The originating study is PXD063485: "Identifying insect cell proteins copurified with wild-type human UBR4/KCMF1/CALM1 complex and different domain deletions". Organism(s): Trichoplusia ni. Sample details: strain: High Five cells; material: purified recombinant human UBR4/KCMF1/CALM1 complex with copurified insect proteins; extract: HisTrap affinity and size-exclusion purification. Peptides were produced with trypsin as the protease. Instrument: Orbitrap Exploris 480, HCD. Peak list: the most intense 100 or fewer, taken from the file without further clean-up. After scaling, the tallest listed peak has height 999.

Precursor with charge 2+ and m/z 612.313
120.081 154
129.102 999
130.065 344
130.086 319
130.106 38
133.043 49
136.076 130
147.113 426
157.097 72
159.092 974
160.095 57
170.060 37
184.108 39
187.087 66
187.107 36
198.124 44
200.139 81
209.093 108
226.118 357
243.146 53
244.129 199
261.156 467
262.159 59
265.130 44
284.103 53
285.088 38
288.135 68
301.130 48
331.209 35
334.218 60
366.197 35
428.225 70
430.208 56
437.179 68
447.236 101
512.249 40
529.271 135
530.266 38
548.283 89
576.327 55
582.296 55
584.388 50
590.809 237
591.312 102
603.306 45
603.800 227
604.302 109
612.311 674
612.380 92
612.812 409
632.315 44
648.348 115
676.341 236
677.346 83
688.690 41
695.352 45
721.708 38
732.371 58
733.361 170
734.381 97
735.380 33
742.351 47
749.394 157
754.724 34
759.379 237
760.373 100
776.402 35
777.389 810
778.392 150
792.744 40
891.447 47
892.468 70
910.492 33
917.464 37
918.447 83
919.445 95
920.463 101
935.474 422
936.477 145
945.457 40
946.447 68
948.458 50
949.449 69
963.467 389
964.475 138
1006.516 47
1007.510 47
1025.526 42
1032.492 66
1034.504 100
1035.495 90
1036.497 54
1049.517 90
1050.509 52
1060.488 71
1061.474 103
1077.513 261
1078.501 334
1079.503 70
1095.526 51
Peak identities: 147.113 (y1), 261.156 (y2), 447.236 (y3), 548.283 (y4), 695.352 (y5), 157.097 (b1), 428.225 (b3), 529.271 (b4), 676.341 (b5), 777.389 (b6), 963.467 (b7), 1077.513 (b8), 130.086 (y1-17), 243.146 (y2-18), 244.129 (y2-17), 430.208 (y3-17), 1049.517 (y8-18), 512.249 (b4-17), 759.379 (b6-18), 945.457 (b7-18), 946.447 (b7-17), 1060.488 (b8-17), 129.102 (a1), 648.348 (a5), 749.394 (a6), 935.474 (a7), 603.306 (precursor-18^2+), 603.800 (precursor-17^2+), 612.311 (precursor^2+), 288.135 (internal TW), 301.130 (internal WN), 120.081 (imm(F)), 159.092 (imm(W)), 130.106 (a1 iso1), 160.095 (imm(W) iso1), 262.159 (y2 iso1), 604.302 (precursor-17^2+ iso1), 612.812 (precursor^2+ iso1), 677.346 (b5 iso1), 778.392 (b6 iso1), 936.477 (a7 iso1), 964.475 (b7 iso1)
Candidate: [Carbamyl]-LRDTFTWNK
Estimated confidence: 90%
Runners-up: none
Matched intensity: 67%; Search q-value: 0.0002; Protein match: SWI/SNF-related matrix-associated actin-dependent regulator of chromatin subfamily B member 1-A isoform X1 (LOC113503098, A0A7E5WKR5); Position in protein: 187-195; Precursor neutral mass: 1222.611 Da; Residues whose order the peaks leave open: R2-D3